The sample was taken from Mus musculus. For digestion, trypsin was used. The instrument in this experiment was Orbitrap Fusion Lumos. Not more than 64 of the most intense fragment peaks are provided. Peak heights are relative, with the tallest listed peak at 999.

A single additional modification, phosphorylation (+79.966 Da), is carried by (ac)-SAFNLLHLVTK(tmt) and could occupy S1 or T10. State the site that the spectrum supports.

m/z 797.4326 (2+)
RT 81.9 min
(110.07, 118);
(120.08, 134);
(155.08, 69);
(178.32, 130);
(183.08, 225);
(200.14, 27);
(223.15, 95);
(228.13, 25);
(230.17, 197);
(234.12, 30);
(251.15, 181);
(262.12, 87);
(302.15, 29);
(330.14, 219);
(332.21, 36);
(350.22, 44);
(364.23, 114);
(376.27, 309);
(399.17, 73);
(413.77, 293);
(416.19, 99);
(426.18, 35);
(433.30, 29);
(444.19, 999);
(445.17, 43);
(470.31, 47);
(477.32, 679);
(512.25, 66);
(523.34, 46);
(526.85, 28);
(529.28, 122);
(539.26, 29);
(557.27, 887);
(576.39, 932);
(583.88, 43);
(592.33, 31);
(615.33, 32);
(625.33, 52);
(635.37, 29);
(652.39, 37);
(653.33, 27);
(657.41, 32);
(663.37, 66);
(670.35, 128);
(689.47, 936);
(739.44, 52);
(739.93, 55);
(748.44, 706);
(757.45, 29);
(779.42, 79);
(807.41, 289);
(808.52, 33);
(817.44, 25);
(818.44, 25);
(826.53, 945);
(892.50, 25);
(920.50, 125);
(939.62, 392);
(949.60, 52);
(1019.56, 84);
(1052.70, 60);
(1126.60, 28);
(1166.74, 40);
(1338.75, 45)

The modification must be on S1, not on T10, to fit y3 at 576.39, y4 at 689.47 and y5 at 826.53. So it is S1: (ac)-S(ph)AFNLLHLVTK(tmt).

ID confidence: 99%
Annotation: imm(H) (110.07), imm(F) (120.08), b2-H3PO4 (183.08), internal-NL-CO (200.14), internal-LH-CO (223.15), internal-NL (228.13), intact tag (230.17), internal-FN-CO (234.12), internal-LH (251.15), internal-FN (262.12), b3-H3PO4 (330.14), internal-HLV (350.22), internal-LLH (364.23), y1 (376.27), y5++ (413.77), b4-H3PO4 (444.19), y6++ (470.31), y2 (477.32), y7++ (526.85), b5-H3PO4 (557.27), y3 (576.39), y8++ (583.88), y9++ (657.41), b6-H3PO4 (670.35), y4 (689.47), p-H3PO4++ (748.44), b7-H3PO4 (807.41), y5-H2O (808.52), y5 (826.53), b8-H3PO4 (920.50), y6 (939.62), b9-H3PO4 (1019.56), y7 (1052.70), y8 (1166.74)